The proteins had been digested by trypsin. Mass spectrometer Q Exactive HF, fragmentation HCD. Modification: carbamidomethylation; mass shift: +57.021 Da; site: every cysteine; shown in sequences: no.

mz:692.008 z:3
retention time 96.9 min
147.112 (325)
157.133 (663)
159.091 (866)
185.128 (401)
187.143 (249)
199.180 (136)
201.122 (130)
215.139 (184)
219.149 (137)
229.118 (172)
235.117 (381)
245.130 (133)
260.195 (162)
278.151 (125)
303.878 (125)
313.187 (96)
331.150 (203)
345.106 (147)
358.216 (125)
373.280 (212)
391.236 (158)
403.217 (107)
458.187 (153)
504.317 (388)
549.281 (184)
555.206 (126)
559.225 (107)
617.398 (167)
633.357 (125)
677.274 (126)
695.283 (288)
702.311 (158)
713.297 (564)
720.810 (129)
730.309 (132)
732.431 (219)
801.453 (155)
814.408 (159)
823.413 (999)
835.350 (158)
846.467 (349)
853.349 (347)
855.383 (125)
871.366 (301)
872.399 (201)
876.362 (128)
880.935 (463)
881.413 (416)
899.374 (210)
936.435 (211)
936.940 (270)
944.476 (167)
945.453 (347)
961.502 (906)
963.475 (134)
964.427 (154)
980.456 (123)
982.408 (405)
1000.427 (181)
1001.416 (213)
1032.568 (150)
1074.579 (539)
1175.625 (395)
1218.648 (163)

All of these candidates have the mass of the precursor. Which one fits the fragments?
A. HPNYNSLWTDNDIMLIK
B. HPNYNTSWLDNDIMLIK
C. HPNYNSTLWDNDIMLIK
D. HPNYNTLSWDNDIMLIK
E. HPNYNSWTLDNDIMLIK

The answer is E. b and y ion matches: 11 for A, 12 for B, 11 for C, 10 for D and 15 for E.

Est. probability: 99%
Peak identities: y1 147.112, y2 260.195, y3 373.280, y3 2+ 187.143, y4 504.317, y5 617.398, y6 732.431, y7 846.467, y8 961.502, y9 1074.579, y10 1175.625, b2 235.117, b6 713.297, b7 899.374, b8 1000.427, y8-NH3 944.476, b3-H2O 331.150, b6-H2O 695.283, b8-H2O 982.408, internal LD-CO 201.122, internal TL 215.139, internal LD 229.118, internal IM 245.130, internal IML 358.216, internal LDND 458.187, Imm-W 159.091